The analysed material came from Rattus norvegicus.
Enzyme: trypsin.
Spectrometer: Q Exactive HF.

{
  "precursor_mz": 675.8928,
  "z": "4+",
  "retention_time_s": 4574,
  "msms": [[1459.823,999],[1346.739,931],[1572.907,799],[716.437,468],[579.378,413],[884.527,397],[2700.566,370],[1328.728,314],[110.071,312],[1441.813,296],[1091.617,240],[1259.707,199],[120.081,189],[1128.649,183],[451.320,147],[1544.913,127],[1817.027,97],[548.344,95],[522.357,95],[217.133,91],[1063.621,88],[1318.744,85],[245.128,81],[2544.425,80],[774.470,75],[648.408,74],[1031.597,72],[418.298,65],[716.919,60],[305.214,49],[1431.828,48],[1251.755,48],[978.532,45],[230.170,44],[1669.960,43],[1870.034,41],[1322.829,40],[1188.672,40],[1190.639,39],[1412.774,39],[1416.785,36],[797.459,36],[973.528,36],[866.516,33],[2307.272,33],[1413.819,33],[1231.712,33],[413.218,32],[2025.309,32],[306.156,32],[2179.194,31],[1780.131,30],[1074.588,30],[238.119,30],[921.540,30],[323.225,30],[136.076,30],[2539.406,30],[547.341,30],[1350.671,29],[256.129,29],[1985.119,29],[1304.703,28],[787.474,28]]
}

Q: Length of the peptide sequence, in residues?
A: Peptide length = 20 residues.

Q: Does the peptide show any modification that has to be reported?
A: Yes. To report: a TMTpro tag on the N-terminus and a TMTpro tag on K20.

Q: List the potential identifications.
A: (+304.21)-SRPEGFLPASLLPFPAHGAK(+304.21)
Confidence in the match: very high, 99%

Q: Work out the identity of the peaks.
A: 110.071 is imm H, 120.081 is imm F, 217.133 is int(PF-CO), 238.119 is int(PAS-H2O), 245.128 is int(PF), 256.129 is int(PAS), 305.214 is tag ion, 306.156 is int(PAH), 413.218 is int(PFPA), 451.320 is y1, 522.357 is y2, 548.344 is b2, 579.378 is y3, 716.437 is y4, 787.474 is y5, 884.527 is y6, 978.532 is b6, 1031.597 is y7, 1063.621 is a7, 1074.588 is b7-NH3, 1091.617 is b7, 1128.649 is y8, 1188.672 is b8, 1231.712 is a9, 1259.707 is b9, 1318.744 is a10, 1328.728 is b10-H2O, 1346.739 is b10, 1431.828 is a11, 1441.813 is b11-H2O, 1459.823 is b11, 1544.913 is a12, 1572.907 is b12, 1669.960 is b13, 1817.027 is b14, 1985.119 is b16, 2179.194 is b18

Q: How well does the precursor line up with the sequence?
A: Theoretical m/z = 675.8925, thus error = +0.5 ppm.

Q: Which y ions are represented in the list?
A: y1, y2, y3, y4, y5, y6, y7 and y8.

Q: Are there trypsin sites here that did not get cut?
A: None were missed.

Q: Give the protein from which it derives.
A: SH3 domain-containing kinase-binding protein 1 (Sh3kbp1, Q925Q9), residues 173 to 192.